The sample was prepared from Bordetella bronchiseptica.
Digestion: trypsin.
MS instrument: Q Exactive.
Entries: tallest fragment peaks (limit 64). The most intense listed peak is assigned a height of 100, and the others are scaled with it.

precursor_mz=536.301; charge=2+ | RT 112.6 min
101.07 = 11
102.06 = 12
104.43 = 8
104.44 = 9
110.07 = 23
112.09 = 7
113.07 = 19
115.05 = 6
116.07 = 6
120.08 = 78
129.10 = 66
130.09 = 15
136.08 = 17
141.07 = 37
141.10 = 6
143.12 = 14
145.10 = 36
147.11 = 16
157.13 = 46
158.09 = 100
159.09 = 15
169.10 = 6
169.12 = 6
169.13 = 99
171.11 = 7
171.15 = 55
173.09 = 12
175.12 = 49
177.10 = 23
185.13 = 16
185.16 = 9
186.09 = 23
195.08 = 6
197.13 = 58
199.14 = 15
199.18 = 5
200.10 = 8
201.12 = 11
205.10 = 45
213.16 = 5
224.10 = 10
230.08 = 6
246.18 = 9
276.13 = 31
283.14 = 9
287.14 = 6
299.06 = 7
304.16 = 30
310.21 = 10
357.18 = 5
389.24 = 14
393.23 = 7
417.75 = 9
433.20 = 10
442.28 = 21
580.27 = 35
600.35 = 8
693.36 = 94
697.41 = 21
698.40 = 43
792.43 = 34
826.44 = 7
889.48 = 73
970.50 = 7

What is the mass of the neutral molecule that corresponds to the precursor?
1070.587 Da = 2 × (m/z − 1.00728).

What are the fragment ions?
175.12 → y1 +R
600.35 → y5
697.41 → y6 +P
205.10 → b2 +GF
276.13 → b3 +A
158.09 → y1-NH3
177.10 → a2
101.07 → Q immonium
112.09 → R-NH3 immonium
120.08 → F immonium

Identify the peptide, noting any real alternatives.
GFAVPPTVQR (very high)

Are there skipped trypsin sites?
No missed sites.